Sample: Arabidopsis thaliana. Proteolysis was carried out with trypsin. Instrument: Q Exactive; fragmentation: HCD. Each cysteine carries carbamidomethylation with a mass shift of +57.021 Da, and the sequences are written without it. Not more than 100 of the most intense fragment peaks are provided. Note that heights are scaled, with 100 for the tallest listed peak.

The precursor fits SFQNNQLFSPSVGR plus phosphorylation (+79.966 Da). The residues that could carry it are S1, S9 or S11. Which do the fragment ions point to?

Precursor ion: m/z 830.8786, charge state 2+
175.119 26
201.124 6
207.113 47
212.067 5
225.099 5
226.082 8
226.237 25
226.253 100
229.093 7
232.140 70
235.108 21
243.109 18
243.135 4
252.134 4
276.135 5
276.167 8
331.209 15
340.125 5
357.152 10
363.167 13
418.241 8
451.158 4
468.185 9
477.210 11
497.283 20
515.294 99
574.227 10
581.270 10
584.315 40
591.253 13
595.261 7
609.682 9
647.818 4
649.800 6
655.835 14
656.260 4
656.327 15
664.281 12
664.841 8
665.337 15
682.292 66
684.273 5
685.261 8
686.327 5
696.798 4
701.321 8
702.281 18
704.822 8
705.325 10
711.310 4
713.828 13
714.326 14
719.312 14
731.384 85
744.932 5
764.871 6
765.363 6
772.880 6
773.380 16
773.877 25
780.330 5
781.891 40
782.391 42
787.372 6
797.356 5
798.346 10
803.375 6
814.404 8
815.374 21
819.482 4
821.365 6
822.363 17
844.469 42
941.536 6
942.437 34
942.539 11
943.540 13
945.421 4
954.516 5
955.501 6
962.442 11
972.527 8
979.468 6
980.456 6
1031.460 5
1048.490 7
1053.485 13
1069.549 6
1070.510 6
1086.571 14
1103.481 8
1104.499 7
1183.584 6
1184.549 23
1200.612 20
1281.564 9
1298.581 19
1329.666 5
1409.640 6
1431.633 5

S9 is the site: SFQNNQLFS(+79.97)PSVGR. Supporting ion data: y4 at 418.241 and y5 at 515.294. Fit: S9, not S11. There is a fit between y6 at 682.292, y8 at 942.437 and y10 at 1184.549 and S9, and none between y6 at 682.292, y8 at 942.437 and y10 at 1184.549 and S1.

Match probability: 90%
Also possible: SFQNNQLFSPS(+79.97)VGR [5%]
Fragment matches for the first candidate:
y1 175.119
y2 232.140
y3 331.209
y4 418.241
y5 515.294
y6 682.292
y8 942.437
y9 1070.510
y10 1184.549
y11 1298.581
y11^2 649.800
y12^2 713.828
b2 235.108
b3 363.167
b4 477.210
b5 591.253
b6 719.312
b8 979.468
y5-H2O 497.283
y6-H3PO4 584.315
y6-H2O 664.281
y7-H3PO4 731.384
y8-H3PO4 844.469
y9-H3PO4 972.527
y9-NH3 1053.485
y10-H3PO4 1086.571
y11-H3PO4 1200.612
y11-NH3 1281.564
y12-H3PO4^2 664.841
y12-H2O^2 704.822
b5-NH3 574.227
b6-NH3 702.281
b7-NH3 815.374
b8-NH3 962.442
b9-H3PO4 1048.490
a2 207.113
precursor-H3PO4^2 781.891
precursor-NH3^2 822.363
int NN 229.093
int QN 243.109
int FQ 276.135
int QNN 357.152
int S(+79.97)PSV 451.158
y12-H2O^2 isotope 705.325
y12^2 isotope 714.326
precursor-H3PO4^2 isotope 782.391